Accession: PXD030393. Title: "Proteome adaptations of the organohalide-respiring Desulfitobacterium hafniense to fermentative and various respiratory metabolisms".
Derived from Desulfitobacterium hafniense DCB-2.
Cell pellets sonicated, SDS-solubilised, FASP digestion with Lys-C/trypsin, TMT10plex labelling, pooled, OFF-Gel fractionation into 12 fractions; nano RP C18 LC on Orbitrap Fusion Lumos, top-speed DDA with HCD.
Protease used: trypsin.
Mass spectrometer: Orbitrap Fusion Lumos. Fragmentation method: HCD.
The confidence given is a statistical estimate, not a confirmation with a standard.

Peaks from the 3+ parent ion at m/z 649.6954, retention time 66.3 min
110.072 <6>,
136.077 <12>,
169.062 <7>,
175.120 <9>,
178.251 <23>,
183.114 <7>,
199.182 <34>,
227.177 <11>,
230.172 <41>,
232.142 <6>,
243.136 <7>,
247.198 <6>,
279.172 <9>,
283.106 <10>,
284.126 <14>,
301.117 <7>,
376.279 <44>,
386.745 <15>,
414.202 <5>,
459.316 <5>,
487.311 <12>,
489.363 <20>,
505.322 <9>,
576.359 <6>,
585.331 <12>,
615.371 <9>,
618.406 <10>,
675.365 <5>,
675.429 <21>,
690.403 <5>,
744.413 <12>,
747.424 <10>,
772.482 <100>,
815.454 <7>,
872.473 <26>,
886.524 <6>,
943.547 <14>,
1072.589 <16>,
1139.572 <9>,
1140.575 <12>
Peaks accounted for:
376.279 → y(1)
230.172 → whole tag
872.473 → b(7)
1072.589 → b(9)
744.413 → b(5)
487.311 → b(3)
747.424 → y(5)
615.371 → b(4)
505.322 → y(2)
815.454 → b(6)
576.359 → y(3)
459.316 → a(3)
690.403 → y(4)
Interpretation: [+229.1629]-SVAQEAGISQGNAEK[+229.1629], near certain
Modifications: a TMT 6/10/11-plex tag on the N-terminus and a TMT 6/10/11-plex tag on K15; Calculated mass: 1946.0475 Da; Mass error: +8.7 ppm; Intensity explained: 34%; Protein match: Methyl-accepting chemotaxis sensory transducer (Dhaf_4075, B8FT68); Residues: 195-209; Organism: Desulfitobacterium hafniense; Neutral mass: 1946.064 Da